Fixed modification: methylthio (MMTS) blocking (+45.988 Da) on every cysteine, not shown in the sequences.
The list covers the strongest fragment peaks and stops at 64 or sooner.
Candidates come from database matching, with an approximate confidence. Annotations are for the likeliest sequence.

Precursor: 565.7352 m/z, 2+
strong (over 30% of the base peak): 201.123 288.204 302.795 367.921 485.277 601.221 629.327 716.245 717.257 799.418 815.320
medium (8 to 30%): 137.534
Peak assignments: y4 at 601.221; y5 +D at 716.245; y6 +V at 815.320
Shortlist: {"ESVVDYCNR": 0.90}
Mods: only the fixed ones
Molecular formula: C45H71N13O17S2
Monoisotopic mass: 1129.4532 Da
Explained intensity: 28%
Backbone bonds with an ion: 3 of 8
Source protein: Translocation protein SEC62 (SEC62, Q99442)
Organism: Homo sapiens
Precursor neutral mass: 1129.456 Da
Order not shown by the fragments: E1-V3, Y6-R9

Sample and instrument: The analysed material came from Homo sapiens. The study introduces a peroxisome-targeted 3XHA epitope tag (PEROXO-Tag) and an anti-HA immunoprecipitation workflow for rapid isolation of peroxisomes from HEK293T cells, characterised by proteomics. S-Trap digestion with trypsin; pooled whole-cell or IP peptides fractionated by basic reversed-phase HPLC; nano-LC on C18 with Q Exactive HF-X, top-20 data-dependent acquisition for spectral libraries. Conditions of this sample: strain: HEK293T; material: whole-cell lysate; extract: none (whole-cell digest); pool: Control-PEROXO and HA-PEROXO cells combined, high pH fractionated. The proteins underwent trypsin digestion. Spectra from Q Exactive HF-X.